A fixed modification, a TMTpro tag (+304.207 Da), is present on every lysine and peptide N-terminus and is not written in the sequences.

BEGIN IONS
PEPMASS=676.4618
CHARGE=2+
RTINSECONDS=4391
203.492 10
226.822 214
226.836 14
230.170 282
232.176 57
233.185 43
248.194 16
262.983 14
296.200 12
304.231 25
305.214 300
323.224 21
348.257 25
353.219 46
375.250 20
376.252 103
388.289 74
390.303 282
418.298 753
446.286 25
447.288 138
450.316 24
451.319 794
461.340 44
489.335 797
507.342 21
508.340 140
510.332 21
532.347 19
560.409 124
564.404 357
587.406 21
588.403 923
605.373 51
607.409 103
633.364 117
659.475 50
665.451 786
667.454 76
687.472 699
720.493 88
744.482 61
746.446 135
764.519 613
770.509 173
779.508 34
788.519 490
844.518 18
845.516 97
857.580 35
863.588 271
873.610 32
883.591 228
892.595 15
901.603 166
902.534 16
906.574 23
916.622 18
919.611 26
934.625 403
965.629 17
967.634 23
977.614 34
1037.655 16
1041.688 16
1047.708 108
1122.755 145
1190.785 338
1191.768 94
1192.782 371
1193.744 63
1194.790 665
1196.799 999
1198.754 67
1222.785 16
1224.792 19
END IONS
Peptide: LAVVTIK [80%] / LAVVTLK [20%]
I/L variants: identical fragment masses.
Observed mass: 1350.909 Da
Interpreted peaks, assuming the first:
whole tag	305.21
a1	390.30
b1	418.30
y1	451.32
a2	461.34
b2	489.34
a3	560.41
y2	564.40
b3	588.40
a4	659.48
y3	665.45
precursor-H2O++	667.45
b4	687.47
y4	764.52
b5-H2O	770.51
b5	788.52
y5	863.59
a6	873.61
b6-H2O	883.59
b6	901.60
y6-H2O	916.62
y6	934.63
Probably mixed in: AAWLVGK (2+, m/z 676.93): b2 447.29, y2 508.34, y3 607.41, b3 633.36, y4 720.49, b4 746.45, b5 845.52, y5 906.57, y6 977.61

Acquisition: Digestion protease: trypsin. Measured on Orbitrap Fusion Lumos.